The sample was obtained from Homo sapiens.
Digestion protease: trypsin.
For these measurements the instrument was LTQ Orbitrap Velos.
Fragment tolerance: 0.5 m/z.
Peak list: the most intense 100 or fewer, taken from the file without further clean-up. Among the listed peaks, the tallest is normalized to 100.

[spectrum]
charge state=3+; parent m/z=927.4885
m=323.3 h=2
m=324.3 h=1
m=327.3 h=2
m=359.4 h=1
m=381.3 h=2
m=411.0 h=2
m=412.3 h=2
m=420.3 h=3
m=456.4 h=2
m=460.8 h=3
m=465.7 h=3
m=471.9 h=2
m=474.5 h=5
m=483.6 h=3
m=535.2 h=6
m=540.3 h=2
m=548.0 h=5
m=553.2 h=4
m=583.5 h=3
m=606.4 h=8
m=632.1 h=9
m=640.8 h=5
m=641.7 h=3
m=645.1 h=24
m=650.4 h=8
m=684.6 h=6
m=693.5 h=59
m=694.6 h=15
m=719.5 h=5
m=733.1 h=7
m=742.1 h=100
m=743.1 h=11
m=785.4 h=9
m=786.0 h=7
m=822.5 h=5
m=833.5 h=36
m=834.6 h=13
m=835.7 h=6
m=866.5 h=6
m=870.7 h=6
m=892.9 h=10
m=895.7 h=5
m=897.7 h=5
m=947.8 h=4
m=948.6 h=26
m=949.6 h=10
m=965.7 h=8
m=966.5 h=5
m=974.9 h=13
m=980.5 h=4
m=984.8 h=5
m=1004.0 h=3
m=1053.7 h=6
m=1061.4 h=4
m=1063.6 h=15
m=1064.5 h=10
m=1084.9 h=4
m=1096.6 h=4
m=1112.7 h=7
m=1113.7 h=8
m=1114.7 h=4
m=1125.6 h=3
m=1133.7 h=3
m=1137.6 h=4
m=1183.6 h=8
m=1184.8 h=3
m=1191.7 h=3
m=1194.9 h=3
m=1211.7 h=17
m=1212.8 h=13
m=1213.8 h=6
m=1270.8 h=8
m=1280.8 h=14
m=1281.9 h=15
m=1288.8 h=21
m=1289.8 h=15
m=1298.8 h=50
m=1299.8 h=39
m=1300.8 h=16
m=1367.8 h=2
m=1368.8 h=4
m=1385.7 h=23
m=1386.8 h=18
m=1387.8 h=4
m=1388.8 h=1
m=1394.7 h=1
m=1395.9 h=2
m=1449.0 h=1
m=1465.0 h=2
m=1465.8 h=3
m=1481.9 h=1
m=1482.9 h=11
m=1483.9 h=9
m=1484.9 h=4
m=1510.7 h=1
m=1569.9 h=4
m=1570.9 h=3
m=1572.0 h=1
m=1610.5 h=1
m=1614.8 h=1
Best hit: QVAVRPQSVFVSPPPKDN(+0.98)NLSC(+57.02)ALR
Confidence in the match: 0.90
Other candidates: QVAVRPQSVFVSPPPKDNN(+0.98)LSC(+57.02)ALR 0.05
Precursor mass error: -0.1 ppm
Explained intensity: 66%
Species: Homo sapiens
Neutral mass: 2779.444 Da
Interpreted peaks (first sequence): 742.1 is y13++, 693.5 is y12++, 1298.8 is b12, 1299.8 is b12 M+1, 833.5 is y7, 948.6 is y8, 645.1 is y11++, 1385.7 is y12, 1288.8 is y11, 1386.8 is y12 M+1, 1211.7 is b22++ or b11, 1063.6 is y9, 1289.8 is y11 M+1, 1280.8 is b12-H2O, 974.9 is b18++, 834.6 is y7 M+1, 1482.9 is y13, 949.6 is y8 M+1, 1064.5 is y9 M+1, 785.4 is y14++, 1483.9 is y13 M+1, 965.7 is b9, 1270.8 is y11-H2O, 606.4 is y5, 1112.7 is b10, 966.5 is b9 M+1, 719.5 is y6, 1368.8 is y12-NH3, 1569.9 is y14, 1191.7 is y10, 1570.9 is y14 M+1, 1465.8 is y13-NH3, 1194.9 is b11-NH3, 1395.9 is b13, 1367.8 is y12-H2O, 359.4 is y3